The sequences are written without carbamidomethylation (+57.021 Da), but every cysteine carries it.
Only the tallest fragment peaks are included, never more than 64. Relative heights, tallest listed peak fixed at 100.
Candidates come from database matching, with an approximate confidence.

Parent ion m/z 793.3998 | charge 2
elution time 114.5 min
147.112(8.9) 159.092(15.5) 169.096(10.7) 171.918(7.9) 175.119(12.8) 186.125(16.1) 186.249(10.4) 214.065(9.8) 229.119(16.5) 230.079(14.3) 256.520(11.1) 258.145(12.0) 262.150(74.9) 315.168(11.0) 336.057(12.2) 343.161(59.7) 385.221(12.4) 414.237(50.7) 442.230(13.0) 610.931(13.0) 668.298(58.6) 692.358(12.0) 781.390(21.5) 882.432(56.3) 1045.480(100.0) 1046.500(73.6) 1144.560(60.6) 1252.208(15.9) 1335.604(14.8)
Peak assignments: 175.12 -> y1; 229.12 -> b2; 230.08 -> DN internal; 262.15 -> y2; 315.17 -> a3; 343.16 -> b3; 414.24 -> a4; 442.23 -> b4; 668.30 -> y6; 781.39 -> y7; 882.43 -> y8; 1045.48 -> y9; 1144.56 -> y10
Putative peptide: LDNVVYTLGYAN(deam)SR - 98%
Molecular formula: C70H108N18O24 | Calculated monoisotopic mass: 1584.7784 Da | Mass error: +4.2 ppm | Matched intensity: 68% | Cleavages seen: 9 of 13 | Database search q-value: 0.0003 | Taxon: Bdellovibrio bacteriovorus | Precursor neutral mass: 1584.785 Da | Order not shown by the fragments: L1-D2, G9-N12

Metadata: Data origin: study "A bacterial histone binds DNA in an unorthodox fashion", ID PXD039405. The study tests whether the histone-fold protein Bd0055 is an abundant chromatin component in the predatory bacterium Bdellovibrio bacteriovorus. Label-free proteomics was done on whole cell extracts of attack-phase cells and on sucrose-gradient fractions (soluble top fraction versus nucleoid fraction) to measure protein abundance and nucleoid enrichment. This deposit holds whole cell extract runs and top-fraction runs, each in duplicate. Sample details: organism: Bdellovibrio bacteriovorus; material: cells; extract: whole cell extract; method: Q Exactive, HCD, 120 min gradient. The proteins had been digested by trypsin. Fragmentation was carried out by HCD.